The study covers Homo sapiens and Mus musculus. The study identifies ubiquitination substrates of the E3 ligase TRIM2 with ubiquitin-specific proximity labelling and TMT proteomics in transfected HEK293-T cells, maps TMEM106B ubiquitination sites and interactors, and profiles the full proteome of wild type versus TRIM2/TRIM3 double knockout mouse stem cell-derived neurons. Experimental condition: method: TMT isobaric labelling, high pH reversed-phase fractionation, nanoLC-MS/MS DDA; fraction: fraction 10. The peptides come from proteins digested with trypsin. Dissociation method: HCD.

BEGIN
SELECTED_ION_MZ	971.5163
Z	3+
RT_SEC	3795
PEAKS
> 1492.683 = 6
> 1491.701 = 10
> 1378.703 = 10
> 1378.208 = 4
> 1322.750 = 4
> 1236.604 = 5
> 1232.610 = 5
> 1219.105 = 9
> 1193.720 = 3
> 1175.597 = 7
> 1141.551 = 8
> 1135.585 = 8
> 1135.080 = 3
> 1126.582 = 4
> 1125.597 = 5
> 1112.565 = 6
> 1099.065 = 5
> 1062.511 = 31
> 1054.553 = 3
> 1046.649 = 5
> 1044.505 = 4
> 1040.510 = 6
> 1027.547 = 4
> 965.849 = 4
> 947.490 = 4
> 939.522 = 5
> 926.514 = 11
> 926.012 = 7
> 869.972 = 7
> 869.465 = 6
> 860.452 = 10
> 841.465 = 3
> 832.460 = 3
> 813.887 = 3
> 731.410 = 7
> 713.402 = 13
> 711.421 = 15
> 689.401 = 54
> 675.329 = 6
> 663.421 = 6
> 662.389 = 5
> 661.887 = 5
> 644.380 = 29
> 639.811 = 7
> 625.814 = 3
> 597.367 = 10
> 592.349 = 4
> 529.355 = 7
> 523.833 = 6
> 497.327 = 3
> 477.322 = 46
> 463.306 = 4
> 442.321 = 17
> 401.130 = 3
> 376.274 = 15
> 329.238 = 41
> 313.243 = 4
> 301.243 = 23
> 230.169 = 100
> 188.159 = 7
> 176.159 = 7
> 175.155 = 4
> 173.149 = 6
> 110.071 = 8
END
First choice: (+229.16)-VISDSESDIGGSDVEFK(+229.16)PDTK(+229.16), probability 0.99
Modifications: a TMT 6/10/11-plex tag on the N-terminus, a TMT 6/10/11-plex tag on K17 and a TMT 6/10/11-plex tag on K21; Chemical formula: C118[13C]12H209N26[15N]3O45; Theoretical neutral mass: 2911.5271 Da; Explained intensity: 77%; Measured neutral mass: 2911.527 Da
Matched peaks: {"whole tag": 230.169, "y4": 689.401, "y2": 477.322, "b1": 329.238, "b8": 1062.511, "b4": 644.380, "a1": 301.243, "b2": 442.321, "y8^2+": 711.421, "y1": 376.274, "b5-H2O": 713.402, "y13^2+ isotope": 926.514, "y6^2+": 597.367, "b6": 860.452, "b13": 1491.701, "y17^2+ isotope": 1135.585, "y12^2+ isotope": 869.972, "b3": 529.355, "y13^2+": 926.012, "b9": 1175.597, "b5": 731.410, "y5^2+": 523.833, "b17^2+": 1112.565, "y12^2+": 869.465, "y5": 1046.649, "y7^2+ isotope": 662.389, "y7^2+": 661.887, "b10": 1232.610, "y3": 592.349, "b7": 947.490, "b8-H2O": 1044.505, "y6": 1193.720, "y17^2+": 1135.080, "a6": 832.460}